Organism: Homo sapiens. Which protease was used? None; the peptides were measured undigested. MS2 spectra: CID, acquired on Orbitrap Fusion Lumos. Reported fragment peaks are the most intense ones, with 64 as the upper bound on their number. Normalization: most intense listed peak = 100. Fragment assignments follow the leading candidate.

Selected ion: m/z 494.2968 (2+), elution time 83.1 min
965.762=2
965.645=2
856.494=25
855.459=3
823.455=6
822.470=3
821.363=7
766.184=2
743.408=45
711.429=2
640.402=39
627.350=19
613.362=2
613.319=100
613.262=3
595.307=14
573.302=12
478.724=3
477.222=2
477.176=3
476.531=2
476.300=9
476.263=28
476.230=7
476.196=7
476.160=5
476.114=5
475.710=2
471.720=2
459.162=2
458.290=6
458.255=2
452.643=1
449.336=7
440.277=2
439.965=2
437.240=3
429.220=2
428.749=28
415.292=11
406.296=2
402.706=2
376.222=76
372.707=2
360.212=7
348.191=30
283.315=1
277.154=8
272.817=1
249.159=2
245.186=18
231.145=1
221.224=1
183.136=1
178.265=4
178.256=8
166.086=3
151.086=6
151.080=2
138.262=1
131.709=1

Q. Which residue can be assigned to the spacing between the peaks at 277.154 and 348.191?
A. The two peaks differ by 71.037; this matches alanine (A), residue mass 71.037.

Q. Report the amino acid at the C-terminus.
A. L/I, that is, leucine or isoleucine.

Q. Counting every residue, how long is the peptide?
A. Its length is 9 residues.

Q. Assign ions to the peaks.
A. 245.186 y2; 415.292 y4; 640.402 y6; 277.154 b2; 348.191 b3; 573.302 b5; 743.408 b7; 856.494 b8; 249.159 a2

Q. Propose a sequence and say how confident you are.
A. {"IYAPQGLLL": "99%"}

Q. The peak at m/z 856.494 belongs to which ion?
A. The ion b8 gives the peak at m/z 856.494; it corresponds to the first 8 residues (IYAPQGLL), charge 1+.

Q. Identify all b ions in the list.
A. b2, b3, b5, b7 and b8.